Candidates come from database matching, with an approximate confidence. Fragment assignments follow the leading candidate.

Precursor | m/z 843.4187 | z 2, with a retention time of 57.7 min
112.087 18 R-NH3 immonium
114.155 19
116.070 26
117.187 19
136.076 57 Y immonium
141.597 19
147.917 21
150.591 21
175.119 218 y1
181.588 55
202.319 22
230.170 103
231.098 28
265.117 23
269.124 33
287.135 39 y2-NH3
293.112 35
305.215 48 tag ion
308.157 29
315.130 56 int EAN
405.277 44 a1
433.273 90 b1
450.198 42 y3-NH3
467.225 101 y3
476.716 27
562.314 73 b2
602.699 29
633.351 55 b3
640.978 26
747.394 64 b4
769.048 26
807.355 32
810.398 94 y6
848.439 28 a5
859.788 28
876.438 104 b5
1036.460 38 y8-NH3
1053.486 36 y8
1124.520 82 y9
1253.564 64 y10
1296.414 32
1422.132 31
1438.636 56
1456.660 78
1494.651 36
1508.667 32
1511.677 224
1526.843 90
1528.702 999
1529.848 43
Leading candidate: (+304.21)-QEANELTEYER
ID confidence: 99%
Alternative assignments: none
Formula: C65[13C]7H113N17[15N]2O27; Calculated monoisotopic mass: 1684.8229 Da; Precursor error: -0.0 ppm; Share of listed intensity explained: 38%; Bond coverage: 7 of 10; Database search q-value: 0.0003; Taxon: Mus musculus; Precursor neutral mass: 1684.823 Da

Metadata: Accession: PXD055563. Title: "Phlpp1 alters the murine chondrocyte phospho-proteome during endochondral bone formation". The material is from Mus musculus. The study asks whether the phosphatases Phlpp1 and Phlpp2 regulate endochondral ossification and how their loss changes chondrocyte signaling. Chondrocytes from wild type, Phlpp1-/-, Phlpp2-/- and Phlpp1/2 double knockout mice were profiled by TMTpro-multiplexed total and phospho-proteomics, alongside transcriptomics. Sample conditions: material: chondrocytes; extract: total protein (unenriched); fraction: 04. For digestion, trypsin was used. Acquisition was done on Orbitrap Fusion Lumos.